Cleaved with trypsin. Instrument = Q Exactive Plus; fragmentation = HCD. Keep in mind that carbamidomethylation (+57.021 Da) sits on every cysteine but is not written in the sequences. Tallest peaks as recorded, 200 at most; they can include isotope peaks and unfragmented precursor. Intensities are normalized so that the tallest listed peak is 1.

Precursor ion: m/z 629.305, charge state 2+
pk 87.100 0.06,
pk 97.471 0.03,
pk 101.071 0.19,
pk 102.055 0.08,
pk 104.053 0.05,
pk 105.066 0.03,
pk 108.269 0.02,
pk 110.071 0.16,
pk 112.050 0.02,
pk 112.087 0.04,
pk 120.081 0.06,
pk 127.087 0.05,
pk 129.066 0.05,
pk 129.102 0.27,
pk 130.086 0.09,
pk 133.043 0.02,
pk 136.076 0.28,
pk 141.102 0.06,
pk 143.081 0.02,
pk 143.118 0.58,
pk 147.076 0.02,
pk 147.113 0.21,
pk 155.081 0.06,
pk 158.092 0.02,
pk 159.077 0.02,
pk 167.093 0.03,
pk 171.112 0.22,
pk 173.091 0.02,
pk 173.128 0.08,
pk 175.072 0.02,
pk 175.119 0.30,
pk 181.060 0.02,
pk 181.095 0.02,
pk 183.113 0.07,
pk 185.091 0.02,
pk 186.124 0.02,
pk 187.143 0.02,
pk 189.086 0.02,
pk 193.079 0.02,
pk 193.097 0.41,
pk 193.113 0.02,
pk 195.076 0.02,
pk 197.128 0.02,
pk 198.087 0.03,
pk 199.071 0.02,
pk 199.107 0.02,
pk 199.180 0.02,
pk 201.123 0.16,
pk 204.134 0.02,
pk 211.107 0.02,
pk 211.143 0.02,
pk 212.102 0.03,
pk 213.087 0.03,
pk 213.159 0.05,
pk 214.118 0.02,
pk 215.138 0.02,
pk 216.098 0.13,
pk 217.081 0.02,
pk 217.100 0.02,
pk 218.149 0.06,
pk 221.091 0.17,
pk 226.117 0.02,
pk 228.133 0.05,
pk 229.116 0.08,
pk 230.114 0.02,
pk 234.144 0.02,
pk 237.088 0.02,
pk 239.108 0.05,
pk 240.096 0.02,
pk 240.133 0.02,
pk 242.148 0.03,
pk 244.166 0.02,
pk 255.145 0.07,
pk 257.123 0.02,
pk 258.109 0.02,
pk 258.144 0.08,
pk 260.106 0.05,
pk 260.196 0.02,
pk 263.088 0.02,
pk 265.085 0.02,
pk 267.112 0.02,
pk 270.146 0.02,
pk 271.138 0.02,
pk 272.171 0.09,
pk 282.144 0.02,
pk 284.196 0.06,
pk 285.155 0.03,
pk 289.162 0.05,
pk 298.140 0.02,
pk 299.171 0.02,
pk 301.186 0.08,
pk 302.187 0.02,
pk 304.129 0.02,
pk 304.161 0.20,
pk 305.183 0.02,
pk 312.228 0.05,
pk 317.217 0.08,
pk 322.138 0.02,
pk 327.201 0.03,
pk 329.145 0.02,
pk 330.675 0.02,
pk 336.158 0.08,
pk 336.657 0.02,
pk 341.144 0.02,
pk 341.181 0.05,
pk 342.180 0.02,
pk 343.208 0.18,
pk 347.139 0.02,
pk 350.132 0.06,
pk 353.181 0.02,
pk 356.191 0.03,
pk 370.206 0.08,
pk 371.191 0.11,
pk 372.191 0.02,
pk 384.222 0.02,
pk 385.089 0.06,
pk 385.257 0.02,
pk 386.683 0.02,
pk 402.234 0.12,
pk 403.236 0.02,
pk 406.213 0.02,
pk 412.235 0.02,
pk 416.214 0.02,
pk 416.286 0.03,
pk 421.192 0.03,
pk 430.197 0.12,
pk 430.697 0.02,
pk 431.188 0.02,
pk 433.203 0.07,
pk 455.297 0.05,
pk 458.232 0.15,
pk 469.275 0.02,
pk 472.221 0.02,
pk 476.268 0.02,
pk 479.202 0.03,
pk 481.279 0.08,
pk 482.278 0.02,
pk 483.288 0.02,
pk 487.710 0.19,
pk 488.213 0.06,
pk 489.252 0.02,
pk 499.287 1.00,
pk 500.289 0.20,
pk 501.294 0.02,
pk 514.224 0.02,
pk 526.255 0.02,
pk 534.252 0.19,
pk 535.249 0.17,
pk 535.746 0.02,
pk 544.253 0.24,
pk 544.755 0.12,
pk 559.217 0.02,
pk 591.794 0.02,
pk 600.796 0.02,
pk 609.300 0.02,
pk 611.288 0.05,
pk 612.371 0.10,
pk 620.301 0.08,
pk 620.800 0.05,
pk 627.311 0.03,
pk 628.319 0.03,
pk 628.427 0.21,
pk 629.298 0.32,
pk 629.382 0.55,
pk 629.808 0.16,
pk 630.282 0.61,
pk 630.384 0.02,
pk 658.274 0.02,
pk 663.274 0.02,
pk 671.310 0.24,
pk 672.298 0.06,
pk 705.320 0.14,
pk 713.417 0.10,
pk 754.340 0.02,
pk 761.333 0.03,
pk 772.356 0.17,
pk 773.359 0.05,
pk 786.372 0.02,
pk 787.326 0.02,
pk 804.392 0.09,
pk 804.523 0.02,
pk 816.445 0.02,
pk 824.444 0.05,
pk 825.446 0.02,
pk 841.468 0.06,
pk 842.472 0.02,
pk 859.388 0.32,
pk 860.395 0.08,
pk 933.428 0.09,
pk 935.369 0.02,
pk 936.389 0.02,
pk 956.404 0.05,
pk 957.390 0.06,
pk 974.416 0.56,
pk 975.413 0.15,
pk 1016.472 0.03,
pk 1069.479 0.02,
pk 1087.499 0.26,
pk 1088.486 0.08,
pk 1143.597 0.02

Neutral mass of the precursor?
1256.595 Da, the result of (m/z minus 1.00728) times 2.

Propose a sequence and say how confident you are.
GIIDSTHTEQ(deam)R
Probability: 0.99
Also possible: none in contention

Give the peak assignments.
  175.12 y1
  304.16 y2
  433.20 y3
  534.25 y4
  671.31 y5
  336.16 y5++
  772.36 y6
  386.68 y6++
  859.39 y7
  430.20 y7++
  974.42 y8
  487.71 y8++
  1087.50 y9
  544.25 y9++
  600.80 y10++
  171.11 b2
  284.20 b3
  158.09 y1-NH3
  754.34 y6-H2O
  421.19 y7-H2O++
  956.40 y8-H2O
  957.39 y8-NH3
  479.20 y8-NH3++
  1069.48 y9-H2O
  535.25 y9-H2O++
  591.79 y10-H2O++
  143.12 a2
  620.30 precursor-H2O++
  102.06 E immonium
  110.07 H immonium
  112.09 R-NH3 immonium
  336.66 y5++ 13C
  430.70 y7++ 13C
  488.21 y8++ 13C
  535.75 y9-H2O++ 13C
  544.76 y9++ 13C
  620.80 precursor-H2O++ 13C
  773.36 y6 13C
  860.40 y7 13C
  975.41 y8 13C

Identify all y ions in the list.
y1, y2, y3, y4, y5, y6, y7, y8, y9 and y10.

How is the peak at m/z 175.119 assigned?
m/z 175.119 is identified as y1, representing the last residue (R), charge 1+.

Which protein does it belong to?
Plasma membrane calcium-transporting ATPase 2 (Atp2b2, Q9R0K7), residues 757 to 767.

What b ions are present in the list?
b2 and b3.